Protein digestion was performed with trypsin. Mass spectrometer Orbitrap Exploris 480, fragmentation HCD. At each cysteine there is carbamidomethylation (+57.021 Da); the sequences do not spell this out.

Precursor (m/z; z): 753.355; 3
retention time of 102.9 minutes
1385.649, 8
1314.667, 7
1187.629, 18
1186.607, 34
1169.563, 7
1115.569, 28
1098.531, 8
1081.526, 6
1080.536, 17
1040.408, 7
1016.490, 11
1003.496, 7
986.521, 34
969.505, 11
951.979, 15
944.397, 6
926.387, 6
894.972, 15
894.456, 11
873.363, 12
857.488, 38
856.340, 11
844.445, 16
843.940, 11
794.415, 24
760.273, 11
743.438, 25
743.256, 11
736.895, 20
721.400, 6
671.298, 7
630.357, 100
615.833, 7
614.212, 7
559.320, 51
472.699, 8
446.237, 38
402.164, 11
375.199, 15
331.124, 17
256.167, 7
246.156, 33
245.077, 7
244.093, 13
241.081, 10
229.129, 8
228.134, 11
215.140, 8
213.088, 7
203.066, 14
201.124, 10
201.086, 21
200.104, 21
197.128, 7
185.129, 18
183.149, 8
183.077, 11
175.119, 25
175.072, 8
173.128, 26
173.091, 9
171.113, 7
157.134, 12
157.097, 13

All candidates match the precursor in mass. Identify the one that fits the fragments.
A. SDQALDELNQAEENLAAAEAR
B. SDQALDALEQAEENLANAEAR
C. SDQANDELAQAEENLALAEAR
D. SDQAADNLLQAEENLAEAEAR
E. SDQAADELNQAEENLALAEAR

Best fit: C

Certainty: confident, 99%
Matched peaks: 157.134 [internal LA-CO], 173.091 [internal AE-CO], 175.072 [a2], 175.119 [y1], 183.077 [internal AE-H2O], 185.129 [internal LA], 200.104 [internal QA], 201.086 [internal AE], 203.066 [b2], 228.134 [internal NL], 229.129 [y2-NH3], 244.093 [internal DQ], 245.077 [internal DE], 246.156 [y2], 256.167 [internal ALA], 331.124 [b3], 375.199 [y3], 402.164 [b4], 446.237 [y4], 559.320 [y5], 614.212 [b6-NH3], 630.357 [y6], 743.438 [y7], 760.273 [b7], 856.340 [b8-NH3], 857.488 [y8], 873.363 [b8], 926.387 [b9-H2O], 944.397 [b9], 969.505 [y9-NH3], 986.521 [y9], 1115.569 [y10], 1186.607 [y11], 1314.667 [y12]